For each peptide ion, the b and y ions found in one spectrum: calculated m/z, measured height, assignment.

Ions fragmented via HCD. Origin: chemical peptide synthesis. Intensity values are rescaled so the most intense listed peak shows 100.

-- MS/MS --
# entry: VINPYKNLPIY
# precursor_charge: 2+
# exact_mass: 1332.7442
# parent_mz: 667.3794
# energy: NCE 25
Mz 182.081 Int 37 <y1>
Mz 213.160 Int 79 <b2>
Mz 295.165 Int 4 <y2>
Mz 327.203 Int 80 <b3>
Mz 392.218 Int 72 <y3>
Mz 415.232 Int 1 <b7++>
Mz 424.255 Int 3 <b4>
Mz 455.755 Int 2 <y7++>
Mz 471.774 Int 18 <b8++>
Mz 504.282 Int 32 <y8++>
Mz 505.302 Int 3 <y4>
Mz 520.300 Int 85 <b9++>
Mz 561.303 Int 100 <y9++>
Mz 576.842 Int 20 <b10++>
Mz 587.319 Int 3 <b5>
Mz 617.845 Int 3 <y10++>
Mz 619.345 Int 1 <y5>
Mz 715.414 Int 2 <b6>
Mz 747.440 Int 7 <y6>
Mz 829.457 Int 6 <b7>
Mz 910.503 Int 7 <y7>
Mz 942.541 Int 63 <b8>
Mz 1007.556 Int 100 <y8>
Mz 1039.594 Int 2 <b9>
Mz 1121.599 Int 50 <y9>
Mz 1152.678 Int 17 <b10>

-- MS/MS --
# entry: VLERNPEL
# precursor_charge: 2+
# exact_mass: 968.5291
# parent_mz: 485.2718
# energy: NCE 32
Mz 132.102 Int 17 <y1>
Mz 213.160 Int 23 <b2>
Mz 306.677 Int 6 <b5++>
Mz 342.202 Int 1 <b3>
Mz 355.203 Int 4 <b6++>
Mz 358.197 Int 9 <y3>
Mz 472.240 Int 1 <y4>
Mz 498.303 Int 8 <b4>
Mz 612.346 Int 73 <b5>
Mz 628.341 Int 15 <y5>
Mz 757.384 Int 100 <y6>
Mz 838.442 Int 29 <b7>
Mz 870.468 Int 45 <y7>

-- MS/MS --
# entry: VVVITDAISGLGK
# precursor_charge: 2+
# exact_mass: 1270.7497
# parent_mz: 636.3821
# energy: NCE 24
Mz 147.113 Int 5 <y1>
Mz 199.144 Int 83 <b2>
Mz 204.134 Int 14 <y2>
Mz 298.213 Int 57 <b3>
Mz 374.240 Int 7 <y4>
Mz 411.297 Int 15 <b4>
Mz 431.237 Int 3 <y9++>
Mz 461.272 Int 16 <y5>
Mz 487.779 Int 4 <y10++>
Mz 512.344 Int 6 <b5>
Mz 537.314 Int 19 <y11++>
Mz 574.356 Int 8 <y6>
Mz 586.848 Int 2 <y12++>
Mz 627.371 Int 9 <b6>
Mz 645.393 Int 26 <y7>
Mz 698.408 Int 4 <b7>
Mz 760.420 Int 43 <y8>
Mz 811.492 Int 2 <b8>
Mz 861.468 Int 85 <y9>
Mz 974.552 Int 68 <y10>
Mz 1073.620 Int 100 <y11>
Mz 1172.688 Int 3 <y12>

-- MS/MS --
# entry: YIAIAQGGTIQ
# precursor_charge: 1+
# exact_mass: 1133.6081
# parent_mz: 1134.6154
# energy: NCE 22
Mz 147.076 Int 1 <y1>
Mz 260.160 Int 1 <y2>
Mz 277.155 Int 3 <b2>
Mz 348.192 Int 14 <b3>
Mz 418.230 Int 3 <y4>
Mz 461.276 Int 15 <b4>
Mz 475.251 Int 11 <y5>
Mz 532.313 Int 19 <b5>
Mz 603.310 Int 65 <y6>
Mz 660.372 Int 62 <b6>
Mz 674.347 Int 72 <y7>
Mz 717.393 Int 29 <b7>
Mz 774.414 Int 22 <b8>
Mz 787.431 Int 29 <y8>
Mz 858.468 Int 36 <y9>
Mz 875.462 Int 82 <b9>
Mz 988.546 Int 100 <b10>

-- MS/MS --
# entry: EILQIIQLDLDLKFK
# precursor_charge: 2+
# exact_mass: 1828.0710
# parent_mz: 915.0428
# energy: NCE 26
Mz 147.113 Int 29 <y1>
Mz 243.134 Int 24 <b2>
Mz 294.181 Int 29 <y2>
Mz 356.218 Int 19 <b3>
Mz 422.276 Int 20 <y3>
Mz 484.277 Int 61 <b4>
Mz 535.360 Int 24 <y4>
Mz 597.361 Int 63 <b5>
Mz 650.387 Int 8 <y5>
Mz 673.408 Int 8 <y11++>
Mz 710.445 Int 35 <b6>
Mz 737.437 Int 35 <y12++>
Mz 763.471 Int 19 <y6>
Mz 793.979 Int 71 <y13++>
Mz 878.498 Int 36 <y7>
Mz 951.587 Int 7 <b8>
Mz 991.582 Int 42 <y8>
Mz 1119.641 Int 74 <y9>
Mz 1232.725 Int 100 <y10>
Mz 1345.809 Int 49 <y11>
Mz 1473.868 Int 8 <y12>

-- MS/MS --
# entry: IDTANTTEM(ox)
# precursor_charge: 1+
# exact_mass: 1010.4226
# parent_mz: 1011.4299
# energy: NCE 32
Mz 166.053 Int 100 <y1>
Mz 229.118 Int 46 <b2>
Mz 295.096 Int 77 <y2>
Mz 330.166 Int 80 <b3>
Mz 396.144 Int 64 <y3>
Mz 401.203 Int 28 <b4>
Mz 497.191 Int 34 <y4>
Mz 515.246 Int 22 <b5>
Mz 616.294 Int 26 <b6>

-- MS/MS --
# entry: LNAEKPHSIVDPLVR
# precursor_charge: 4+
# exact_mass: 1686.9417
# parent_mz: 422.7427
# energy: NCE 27
Mz 175.119 Int 19 <y1>
Mz 228.134 Int 22 <b2>
Mz 242.666 Int 55 <y4++>
Mz 274.187 Int 100 <y2>
Mz 299.171 Int 7 <b3>
Mz 300.179 Int 2 <y5++>
Mz 387.271 Int 46 <y3>
Mz 395.714 Int 1 <b7++>
Mz 402.216 Int 6 <b11+++>
Mz 428.214 Int 3 <b4>
Mz 439.230 Int 19 <b8++>
Mz 484.324 Int 64 <y4>
Mz 487.612 Int 2 <y13+++>
Mz 495.772 Int 17 <b9++>
Mz 545.306 Int 13 <b10++>
Mz 556.309 Int 1 <b5>
Mz 566.827 Int 3 <y10++>
Mz 599.351 Int 7 <y5>
Mz 602.820 Int 91 <b11++>
Mz 651.346 Int 9 <b12++>
Mz 695.396 Int 2 <y12++>
Mz 698.420 Int 4 <y6>
Mz 730.915 Int 1 <y13++>
Mz 790.421 Int 2 <b7>
Mz 877.453 Int 3 <b8>
Mz 1204.632 Int 2 <b11>